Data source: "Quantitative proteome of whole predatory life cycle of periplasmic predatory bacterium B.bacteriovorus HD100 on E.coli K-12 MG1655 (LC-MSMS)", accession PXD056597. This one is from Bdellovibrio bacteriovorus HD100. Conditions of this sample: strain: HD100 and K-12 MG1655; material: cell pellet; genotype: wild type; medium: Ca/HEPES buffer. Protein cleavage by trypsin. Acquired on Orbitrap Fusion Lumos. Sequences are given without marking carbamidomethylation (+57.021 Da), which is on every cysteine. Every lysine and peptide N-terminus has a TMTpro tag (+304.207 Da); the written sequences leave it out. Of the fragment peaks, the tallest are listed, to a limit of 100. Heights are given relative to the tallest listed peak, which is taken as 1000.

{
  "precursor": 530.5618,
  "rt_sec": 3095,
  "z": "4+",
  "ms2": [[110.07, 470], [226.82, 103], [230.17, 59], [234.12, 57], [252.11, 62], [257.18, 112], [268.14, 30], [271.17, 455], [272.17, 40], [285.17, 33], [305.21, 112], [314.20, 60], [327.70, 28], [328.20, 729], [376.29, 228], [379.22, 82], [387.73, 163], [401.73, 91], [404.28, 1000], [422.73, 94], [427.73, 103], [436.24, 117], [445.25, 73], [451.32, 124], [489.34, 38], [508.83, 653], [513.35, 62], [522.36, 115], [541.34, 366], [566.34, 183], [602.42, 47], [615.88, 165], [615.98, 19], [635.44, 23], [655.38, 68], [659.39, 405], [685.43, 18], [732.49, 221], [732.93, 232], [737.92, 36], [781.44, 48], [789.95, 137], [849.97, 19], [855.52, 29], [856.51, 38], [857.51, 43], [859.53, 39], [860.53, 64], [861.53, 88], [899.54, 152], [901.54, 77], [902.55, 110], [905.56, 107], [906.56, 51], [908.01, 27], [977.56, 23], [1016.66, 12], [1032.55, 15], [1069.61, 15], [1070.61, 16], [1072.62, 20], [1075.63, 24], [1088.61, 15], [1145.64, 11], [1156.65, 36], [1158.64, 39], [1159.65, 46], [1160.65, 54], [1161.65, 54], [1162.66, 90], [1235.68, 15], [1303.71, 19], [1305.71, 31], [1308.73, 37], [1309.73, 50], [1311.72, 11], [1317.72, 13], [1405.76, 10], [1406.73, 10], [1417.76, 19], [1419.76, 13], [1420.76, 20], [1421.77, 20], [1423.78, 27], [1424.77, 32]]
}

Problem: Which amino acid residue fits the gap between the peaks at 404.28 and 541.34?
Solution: The match is histidine (H): gap 137.06, residue mass 137.06.

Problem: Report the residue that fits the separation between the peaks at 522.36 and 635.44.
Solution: That is a gap of 113.08, so it matches leucine or isoleucine (L/I) (residue mass 113.08).

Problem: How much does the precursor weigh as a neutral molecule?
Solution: The calculation (m/z − 1.00728) × 4 returns 2118.218 Da.

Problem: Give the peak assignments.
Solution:
y(1) +K: 451.32
y(2) +A: 522.36
y(3) +I: 635.44
y(4) +P: 732.49
y(6) +QR: 1016.66
y(6) 2+: 508.83
y(7) 2+ +D: 566.34
y(8) 2+ +V: 615.88
y(9) 2+ +S: 659.39
y(10) 2+ +F: 732.93
y(11) 2+ +N: 789.95
b(1) +V: 404.28
b(2) +H: 541.34
b(2) 2+: 271.17
b(3) +N: 655.38
b(3) 2+: 328.20
b(4) 2+ +F: 401.73
b(5) 2+ +S: 445.25
y(11)-NH3 2+: 781.44
y(12)-NH3 2+: 849.97
b(5)-H2O 2+: 436.24
a(1): 376.29
a(2): 513.35
int(HN): 252.11
int(QR): 285.17
immonium H: 110.07
whole tag: 305.21

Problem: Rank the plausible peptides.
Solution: VHNFSVDQRPIAK [0.99]

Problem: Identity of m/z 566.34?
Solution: Peak at m/z 566.34, assigned y(7) 2+: the last 7 residues (DQRPIAK), charge 2+.